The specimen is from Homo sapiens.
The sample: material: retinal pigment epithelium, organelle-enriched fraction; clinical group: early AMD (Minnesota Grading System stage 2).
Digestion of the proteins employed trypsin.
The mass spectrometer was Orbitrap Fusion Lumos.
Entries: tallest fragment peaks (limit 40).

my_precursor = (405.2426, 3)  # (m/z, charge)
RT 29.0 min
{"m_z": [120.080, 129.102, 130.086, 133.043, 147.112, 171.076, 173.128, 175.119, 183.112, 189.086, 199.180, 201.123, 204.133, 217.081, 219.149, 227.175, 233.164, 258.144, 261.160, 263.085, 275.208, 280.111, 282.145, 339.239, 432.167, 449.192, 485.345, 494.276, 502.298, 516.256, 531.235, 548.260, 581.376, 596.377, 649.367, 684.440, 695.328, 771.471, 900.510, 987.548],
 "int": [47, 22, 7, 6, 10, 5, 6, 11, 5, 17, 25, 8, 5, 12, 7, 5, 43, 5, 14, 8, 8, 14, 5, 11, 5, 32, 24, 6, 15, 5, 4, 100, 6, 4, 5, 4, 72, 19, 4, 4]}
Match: LLSESAQPLKK - almost certain
Elemental formula: C54H96N14O17 | Calculated mass: 1212.7078 Da | Precursor error: -1.5 ppm | Matched intensity: 23% | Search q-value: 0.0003 | Protein match: Thioredoxin-related transmembrane protein 1 (TMX1, Q9H3N1) | Residues: 224-234 | Measured neutral mass: 1212.706 Da | Order not shown by the fragments: A6-Q7, P8-L9
Peak labels: a2 199.180 | y4 485.345 | y1-H2O 129.102 | y7 771.471 | y1 147.112 | y2 275.208 | y1-NH3 130.086 | y9++ 494.276 | b2 227.175 | y6 684.440 | y5-NH3 596.377 | y9 987.548 | y8 900.510